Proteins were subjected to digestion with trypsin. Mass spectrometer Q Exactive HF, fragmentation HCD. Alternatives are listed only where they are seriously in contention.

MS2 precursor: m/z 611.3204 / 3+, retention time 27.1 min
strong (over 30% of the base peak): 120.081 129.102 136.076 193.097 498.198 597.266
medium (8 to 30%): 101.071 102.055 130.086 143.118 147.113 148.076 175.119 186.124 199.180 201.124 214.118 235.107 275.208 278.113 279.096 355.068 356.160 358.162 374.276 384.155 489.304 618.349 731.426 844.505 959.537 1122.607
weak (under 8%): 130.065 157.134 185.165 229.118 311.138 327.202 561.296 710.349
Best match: [Carbamidomethyl]-YYNVIYDIIEDVKK (moderate, 75%); else something else (very low, 25%)
Precursor neutral mass: 1830.939 Da
Peak assignments:
ion	m/z
E immonium	102.055
y1-H2O+	129.102
y1-NH3+	130.086
Y immonium	136.076
y1+	147.113
internal-NV-CO	186.124
a1+	193.097
internal-DI-CO	201.124
internal-NV	214.118
internal-DI	229.118
y2+	275.208
internal-YN	278.113
internal-YD	279.096
internal-NVI	327.202
a2+	356.160
internal-IED	358.162
y3+	374.276
b2+	384.155
y4+	489.304
b3+	498.198
b4+	597.266
y5+	618.349
b5+	710.349
y6+	731.426
y7+	844.505
y8+	959.537
y9+	1122.607